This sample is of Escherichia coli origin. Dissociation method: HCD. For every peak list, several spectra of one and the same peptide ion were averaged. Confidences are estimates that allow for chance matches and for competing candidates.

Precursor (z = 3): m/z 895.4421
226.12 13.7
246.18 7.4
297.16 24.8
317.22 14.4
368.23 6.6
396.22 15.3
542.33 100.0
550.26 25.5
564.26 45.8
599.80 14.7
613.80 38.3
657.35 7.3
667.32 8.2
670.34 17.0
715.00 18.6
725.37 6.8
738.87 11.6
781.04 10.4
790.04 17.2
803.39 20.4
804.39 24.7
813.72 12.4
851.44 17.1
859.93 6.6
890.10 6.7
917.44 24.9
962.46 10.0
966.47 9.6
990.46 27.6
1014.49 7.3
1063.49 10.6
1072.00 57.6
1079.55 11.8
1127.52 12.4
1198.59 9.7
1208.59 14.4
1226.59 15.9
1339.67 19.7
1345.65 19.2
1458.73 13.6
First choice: RFEAYHWHVIHEIDGHDPQAVK
Reliability: 99%
Modifications: none; Monoisotopic mass: 2683.3044 Da; Matched intensity: 84%; Taxon: Escherichia coli
Annotated peaks:
y2 246.18
y3 317.22
y5 542.33
y6 657.35
y8 851.44
y9 966.47
y10 1079.55
y11 1208.59
y12 1345.65
y13 1458.73
b5 667.32
b6 804.39
b7 990.46
b8 1127.52
b8++ 564.26
b9 1226.59
b9++ 613.80
b10 1339.67
b10++ 670.34
b11++ 738.87
b12++ 803.39
b13++ 859.93
b14++ 917.44
b16++ 1014.49
b17++ 1072.00
b17-NH3++ 1063.49
a7 962.46
a9 1198.59
int. PQ 226.12
int. PQA 297.16
int. PQAV 396.22